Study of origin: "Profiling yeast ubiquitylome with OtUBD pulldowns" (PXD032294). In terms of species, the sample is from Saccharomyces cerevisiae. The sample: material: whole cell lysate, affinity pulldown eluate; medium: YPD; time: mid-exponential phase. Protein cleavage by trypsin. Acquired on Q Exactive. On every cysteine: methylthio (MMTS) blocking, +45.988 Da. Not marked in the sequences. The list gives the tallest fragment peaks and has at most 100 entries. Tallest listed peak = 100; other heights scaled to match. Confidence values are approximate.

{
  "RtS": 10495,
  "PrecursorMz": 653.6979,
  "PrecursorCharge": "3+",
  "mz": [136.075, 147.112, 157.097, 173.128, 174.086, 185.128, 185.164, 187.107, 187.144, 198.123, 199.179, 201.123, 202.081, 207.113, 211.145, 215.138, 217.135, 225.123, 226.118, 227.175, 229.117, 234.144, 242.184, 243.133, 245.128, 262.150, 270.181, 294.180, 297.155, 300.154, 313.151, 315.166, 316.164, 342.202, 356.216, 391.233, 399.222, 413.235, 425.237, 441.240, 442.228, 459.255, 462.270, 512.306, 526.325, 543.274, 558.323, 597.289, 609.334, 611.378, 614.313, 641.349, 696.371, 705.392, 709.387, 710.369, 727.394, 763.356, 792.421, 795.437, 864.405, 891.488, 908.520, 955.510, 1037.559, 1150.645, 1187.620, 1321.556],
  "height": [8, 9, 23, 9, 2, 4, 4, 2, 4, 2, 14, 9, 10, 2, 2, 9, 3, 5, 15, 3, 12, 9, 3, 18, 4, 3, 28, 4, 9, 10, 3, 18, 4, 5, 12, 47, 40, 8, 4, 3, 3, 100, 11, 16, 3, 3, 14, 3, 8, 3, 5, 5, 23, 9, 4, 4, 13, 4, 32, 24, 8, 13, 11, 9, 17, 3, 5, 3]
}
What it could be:
#1 NSIVEALIDIVSFVPQSK [99%]
Elemental formula: C89H147N21O28 | Calculated mass: 1958.0724 Da | Precursor mass error: -0.3 ppm | Share of listed intensity explained: 40% | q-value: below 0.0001 | Species: Saccharomyces cerevisiae | Precursor neutral mass: 1958.072 Da
Ions assigned: 459.26 = y(4) | 792.42 = y(7) | 315.17 = b(3) | 558.32 = y(5) | 891.49 = y(8) | 727.39 = b(7) | 202.08 = b(2) | 300.15 = internal VEA | 234.14 = y(2) | 705.39 = y(6) | 147.11 = y(1) | 297.16 = b(3)-H2O | 955.51 = b(9) | 413.24 = internal IVEA | 614.31 = b(6) | 342.20 = internal IVE | 710.37 = b(7)-NH3 | 709.39 = b(7)-H2O | 313.15 = internal PQS | 597.29 = b(6)-NH3 | 442.23 = y(4)-NH3 | 441.24 = y(4)-H2O | 543.27 = b(5) | 174.09 = a(2)